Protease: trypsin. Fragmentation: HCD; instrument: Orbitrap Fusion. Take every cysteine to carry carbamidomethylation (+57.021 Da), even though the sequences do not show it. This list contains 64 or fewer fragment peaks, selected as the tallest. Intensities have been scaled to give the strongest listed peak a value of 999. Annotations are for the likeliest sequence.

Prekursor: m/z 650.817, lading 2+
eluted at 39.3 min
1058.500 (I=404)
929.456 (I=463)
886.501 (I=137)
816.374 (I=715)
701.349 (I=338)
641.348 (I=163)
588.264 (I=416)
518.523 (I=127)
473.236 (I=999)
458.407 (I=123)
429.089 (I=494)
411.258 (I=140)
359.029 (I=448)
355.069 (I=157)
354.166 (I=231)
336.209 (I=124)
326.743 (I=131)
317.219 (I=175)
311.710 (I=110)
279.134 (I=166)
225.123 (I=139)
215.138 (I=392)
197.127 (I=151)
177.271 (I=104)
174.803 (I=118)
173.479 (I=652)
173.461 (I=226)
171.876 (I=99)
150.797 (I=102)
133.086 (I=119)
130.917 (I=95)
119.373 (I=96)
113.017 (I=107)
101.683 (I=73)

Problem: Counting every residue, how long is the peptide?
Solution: The peptide has 11 residues.

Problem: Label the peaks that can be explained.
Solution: y4 (473.236), y5 +D (588.264), y6 +I (701.349), y7 +D (816.374), y8 +L (929.456), y9 +E (1058.500), b2-H2O (225.123), b3-H2O (354.166), a2 (215.138)

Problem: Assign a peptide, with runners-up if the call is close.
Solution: EIELDIDPNDK - 0.99

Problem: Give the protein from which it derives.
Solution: Ubiquitin-like protein modifier Ned8 (ned8, B6JW46), residues 12 to 22.

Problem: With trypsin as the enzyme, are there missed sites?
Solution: There are none.

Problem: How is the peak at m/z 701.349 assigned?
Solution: Ion y6 is the peak at m/z 701.349: the last 6 residues (IDPNDK), charge 1+.

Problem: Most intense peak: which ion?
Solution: The ion y4 accounts for m/z 473.236: the last 4 residues (PNDK), charge 1+.